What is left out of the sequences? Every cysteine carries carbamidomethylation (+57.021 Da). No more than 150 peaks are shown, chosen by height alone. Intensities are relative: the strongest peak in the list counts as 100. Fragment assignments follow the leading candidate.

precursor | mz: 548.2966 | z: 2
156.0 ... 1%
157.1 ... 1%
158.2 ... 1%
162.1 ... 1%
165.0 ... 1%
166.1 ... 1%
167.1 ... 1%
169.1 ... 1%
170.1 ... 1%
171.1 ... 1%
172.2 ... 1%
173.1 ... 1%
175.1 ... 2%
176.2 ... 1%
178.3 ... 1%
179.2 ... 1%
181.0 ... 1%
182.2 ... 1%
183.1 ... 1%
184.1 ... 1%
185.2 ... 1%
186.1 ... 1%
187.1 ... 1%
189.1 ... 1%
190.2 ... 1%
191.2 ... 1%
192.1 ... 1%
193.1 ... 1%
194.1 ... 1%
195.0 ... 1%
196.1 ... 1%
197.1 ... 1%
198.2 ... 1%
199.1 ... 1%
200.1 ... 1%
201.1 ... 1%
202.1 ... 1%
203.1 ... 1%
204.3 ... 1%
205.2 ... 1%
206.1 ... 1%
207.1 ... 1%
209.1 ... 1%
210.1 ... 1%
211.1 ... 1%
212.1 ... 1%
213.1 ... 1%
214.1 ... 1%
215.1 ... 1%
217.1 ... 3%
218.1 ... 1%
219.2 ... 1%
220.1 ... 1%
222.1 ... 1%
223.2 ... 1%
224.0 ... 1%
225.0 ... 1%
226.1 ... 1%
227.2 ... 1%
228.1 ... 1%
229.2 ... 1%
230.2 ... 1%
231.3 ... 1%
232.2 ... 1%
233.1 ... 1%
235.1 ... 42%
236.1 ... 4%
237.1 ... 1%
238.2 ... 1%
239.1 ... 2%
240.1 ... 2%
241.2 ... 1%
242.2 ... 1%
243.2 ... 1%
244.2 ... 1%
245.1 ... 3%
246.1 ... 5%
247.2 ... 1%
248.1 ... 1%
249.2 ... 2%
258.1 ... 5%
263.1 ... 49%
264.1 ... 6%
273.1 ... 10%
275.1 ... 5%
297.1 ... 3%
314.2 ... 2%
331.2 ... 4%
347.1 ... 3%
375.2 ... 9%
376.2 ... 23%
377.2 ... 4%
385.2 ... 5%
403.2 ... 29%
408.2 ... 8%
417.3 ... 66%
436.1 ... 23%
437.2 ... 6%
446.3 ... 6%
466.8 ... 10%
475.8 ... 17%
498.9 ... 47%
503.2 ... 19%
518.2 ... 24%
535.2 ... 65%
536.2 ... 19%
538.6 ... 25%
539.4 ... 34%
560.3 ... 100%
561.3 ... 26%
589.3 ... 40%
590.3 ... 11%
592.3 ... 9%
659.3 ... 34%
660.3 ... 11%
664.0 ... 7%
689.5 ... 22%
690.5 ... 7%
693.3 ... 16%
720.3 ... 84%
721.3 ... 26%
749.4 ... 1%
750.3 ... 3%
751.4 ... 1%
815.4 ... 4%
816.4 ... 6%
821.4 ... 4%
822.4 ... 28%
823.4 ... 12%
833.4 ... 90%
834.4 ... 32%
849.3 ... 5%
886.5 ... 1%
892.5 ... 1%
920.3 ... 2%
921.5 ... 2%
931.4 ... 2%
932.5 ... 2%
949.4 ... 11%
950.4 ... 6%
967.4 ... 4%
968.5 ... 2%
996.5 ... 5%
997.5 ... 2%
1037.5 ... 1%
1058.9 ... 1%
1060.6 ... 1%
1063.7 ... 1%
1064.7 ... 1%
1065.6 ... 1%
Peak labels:
* 275.1 = y2
* 403.2 = y3
* 518.2 = y4
* 589.3 = y5
* 720.3 = y6
* 833.4 = y7
* 417.3 = y7^2
* 996.5 = y8
* 498.9 = y8^2
* 263.1 = b2
* 376.2 = b3
* 693.3 = b6
* 821.4 = b7
* 949.4 = b8
* 258.1 = y2-17
* 385.2 = y3-18
* 815.4 = y7-18
* 816.4 = y7-17
* 245.1 = b2-18
* 560.3 = b5-18
* 931.4 = b8-18
* 235.1 = a2
* 539.4 = precursor-18^2
* 377.2 = b3 iso1
* 561.3 = b5-18 iso1
* 590.3 = y5 iso1
* 721.3 = y6 iso1
* 834.4 = y7 iso1
* 932.5 = b8-18 iso1
* 950.4 = b8 iso1
* 997.5 = y8 iso1
Best hit: VYIMADKQK (prob. 0.99)
Mods: none | Elemental formula: C49H82N12O14S | Calculated monoisotopic mass: 1094.5794 Da | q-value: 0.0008 | Precursor neutral mass: 1094.579 Da | Order not fixed by the main ion series: none

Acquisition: Species sampled: Homo sapiens. Sample conditions: strain: 293T; material: cell lysate; extract: streptavidin affinity purification. Proteolytic enzyme: trypsin. Run on LTQ Orbitrap Velos. Expect fragment mass errors of up to 0.5 m/z.